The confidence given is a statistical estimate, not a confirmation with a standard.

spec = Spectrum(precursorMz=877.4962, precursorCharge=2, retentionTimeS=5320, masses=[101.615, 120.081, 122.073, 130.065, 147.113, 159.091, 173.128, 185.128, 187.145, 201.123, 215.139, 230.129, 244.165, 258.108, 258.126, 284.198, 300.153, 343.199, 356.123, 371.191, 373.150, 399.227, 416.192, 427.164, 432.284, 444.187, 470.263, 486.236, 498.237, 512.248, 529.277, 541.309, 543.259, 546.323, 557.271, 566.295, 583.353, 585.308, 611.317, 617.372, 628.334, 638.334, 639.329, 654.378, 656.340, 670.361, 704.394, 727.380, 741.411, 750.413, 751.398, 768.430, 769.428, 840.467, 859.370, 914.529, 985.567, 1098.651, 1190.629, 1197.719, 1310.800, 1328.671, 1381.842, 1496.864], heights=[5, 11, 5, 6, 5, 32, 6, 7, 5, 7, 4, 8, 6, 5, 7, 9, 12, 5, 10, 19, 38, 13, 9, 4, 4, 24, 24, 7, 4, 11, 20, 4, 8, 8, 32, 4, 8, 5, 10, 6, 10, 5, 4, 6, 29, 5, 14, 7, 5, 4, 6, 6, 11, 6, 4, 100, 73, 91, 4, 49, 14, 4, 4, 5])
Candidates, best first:
1. WADALVIAPISANTLAK [near certain]
PTMs: none; Mass error: +0.2 ppm; Share of listed intensity explained: 75%; Bonds covered: 11 of 16; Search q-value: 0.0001; Observed mass: 1752.978 Da; Residues whose order the peaks leave open: W1-A2, P9-I10, S11-A12, T14-A16
Ion assignments: 147.11 (y(1)), 432.28 (y(4)), 546.32 (y(5)), 704.39 (y(7)), 914.53 (y(9)), 985.57 (y(10)), 1098.65 (y(11)), 1197.72 (y(12)), 1310.80 (y(13)), 1381.84 (y(14)), 1496.86 (y(15)), 258.13 (b(2)), 373.15 (b(3)), 444.19 (b(4)), 557.27 (b(5)), 656.34 (b(6)), 769.43 (b(7)), 840.47 (b(8)), 201.12 (y(2)-NH3), 638.33 (b(6)-H2O), 230.13 (a(2)), 416.19 (a(4)), 529.28 (a(5)), 185.13 (AL internal), 187.15 (TL-CO internal), 215.14 (TL internal), 258.11 (ADA internal), 284.20 (ALV internal), 300.15 (DAL internal), 371.19 (ADAL internal), 399.23 (DALV internal), 159.09 (imm. W)

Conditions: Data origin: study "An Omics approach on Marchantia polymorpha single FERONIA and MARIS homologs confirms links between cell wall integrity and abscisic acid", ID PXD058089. Sample from Marchantia polymorpha. The sample: run type: fraction series; material: thallus with rhizoids; pooled conditions: Tak-1, Tak-2, Mpfer-1, Mpmri-1; extract: strong cation exchange fractionation; fraction: SCX fraction 7. enzyme=trypsin. Acquisition details: instrument Q Exactive Plus, fragmentation HCD.